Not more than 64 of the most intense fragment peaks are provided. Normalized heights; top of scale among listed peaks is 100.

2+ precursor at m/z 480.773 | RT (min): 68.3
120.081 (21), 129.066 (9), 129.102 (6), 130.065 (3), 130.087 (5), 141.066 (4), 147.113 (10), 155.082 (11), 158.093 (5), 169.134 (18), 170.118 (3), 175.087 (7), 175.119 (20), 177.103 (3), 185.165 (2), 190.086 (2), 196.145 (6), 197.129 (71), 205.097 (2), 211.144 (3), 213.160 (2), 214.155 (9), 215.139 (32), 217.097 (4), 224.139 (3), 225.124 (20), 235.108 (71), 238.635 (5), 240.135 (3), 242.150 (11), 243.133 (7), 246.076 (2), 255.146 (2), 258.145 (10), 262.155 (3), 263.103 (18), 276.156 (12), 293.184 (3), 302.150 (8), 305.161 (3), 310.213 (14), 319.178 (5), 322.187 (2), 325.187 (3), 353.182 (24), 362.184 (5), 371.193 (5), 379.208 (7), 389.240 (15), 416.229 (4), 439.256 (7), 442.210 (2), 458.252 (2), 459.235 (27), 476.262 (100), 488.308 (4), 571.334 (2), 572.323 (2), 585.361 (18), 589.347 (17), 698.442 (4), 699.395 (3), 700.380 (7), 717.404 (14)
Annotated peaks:
* 235.108 = a2
* 120.081 = immonium F
* 585.361 = y5
* 263.103 = b2
* 389.240 = y3
* 310.213 = int. IPV
* 276.156 = y2
* 258.145 = y2-H2O
* 147.113 = y1
* 439.256 = int. PVIE
* 129.102 = y1-H2O
* 130.087 = y1-NH3
* 488.308 = y4
* 698.442 = y6
* 293.184 = y5²⁺
First choice: DFIPVIEK [near certain, 98%]
Mods: none; Calculated monoisotopic mass: 959.5328 Da; Share of listed intensity explained: 30%; Bond coverage: 6 of 7; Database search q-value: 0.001; Protein match: methylaspartate ammonia-lyase (TDE_2235, Q73KI3); Protein's organism: Treponema denticola; Measured neutral mass: 959.531 Da; Order not shown by the fragments: D1-F2
Probably co-isolated: ELQIPGFR, charge 2, m/z 480.27; its peaks: y1 175.119, b2 243.133, y2 322.187, b3 371.193, y3 379.208, y4 476.262, y5 589.347, y6 717.404

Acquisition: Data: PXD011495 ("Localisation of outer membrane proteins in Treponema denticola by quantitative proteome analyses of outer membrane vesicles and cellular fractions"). The sample was obtained from Treponema denticola ATCC 35405. Sample details: strain: ATCC 35405. The proteins underwent trypsin digestion. For these measurements the instrument was Q Exactive and fragmentation was done by HCD.